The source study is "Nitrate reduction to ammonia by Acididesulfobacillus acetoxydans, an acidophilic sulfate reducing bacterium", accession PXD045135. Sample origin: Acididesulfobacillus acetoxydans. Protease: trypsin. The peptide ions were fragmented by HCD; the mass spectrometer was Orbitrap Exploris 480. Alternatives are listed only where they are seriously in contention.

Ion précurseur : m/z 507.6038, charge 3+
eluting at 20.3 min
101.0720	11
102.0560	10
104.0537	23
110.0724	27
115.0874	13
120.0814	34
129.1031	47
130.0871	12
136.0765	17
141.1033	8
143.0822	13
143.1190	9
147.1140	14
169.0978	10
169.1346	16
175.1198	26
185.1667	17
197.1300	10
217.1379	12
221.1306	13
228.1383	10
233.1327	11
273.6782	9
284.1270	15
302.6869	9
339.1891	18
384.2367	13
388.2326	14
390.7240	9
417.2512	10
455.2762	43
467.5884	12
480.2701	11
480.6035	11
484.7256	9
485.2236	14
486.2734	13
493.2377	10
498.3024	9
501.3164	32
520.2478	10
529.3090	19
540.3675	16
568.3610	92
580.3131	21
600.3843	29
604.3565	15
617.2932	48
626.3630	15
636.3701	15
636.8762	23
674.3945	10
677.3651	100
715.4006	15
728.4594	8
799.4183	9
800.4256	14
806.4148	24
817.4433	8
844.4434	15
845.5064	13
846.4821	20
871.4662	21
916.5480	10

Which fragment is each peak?
175.12 = y1+; 417.25 = y3+; 580.31 = y4+; 677.37 = y5+; 339.19 = y5++; 806.41 = y6+; 384.24 = b3+; 455.28 = b4+; 228.14 = b4++; 568.36 = b5+; 715.40 = b6+; 844.44 = b7+; 540.37 = a5+; 486.27 = precursor-CH4SO+++; 102.06 = imm E; 104.05 = imm M; 136.08 = imm Y

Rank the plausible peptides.
RNLALM[Oxidation]EPYLER
Certainty: confident
Alternative assignments: nothing close

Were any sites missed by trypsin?
1 (after R1).

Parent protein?
4Fe-4S ferredoxin, iron-sulphur binding, conserved site (DEACI_1303, A0A8S0X498), residues 288 to 299.

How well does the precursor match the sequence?
By calculation the m/z is 507.6012, which means an error of +5.2 ppm.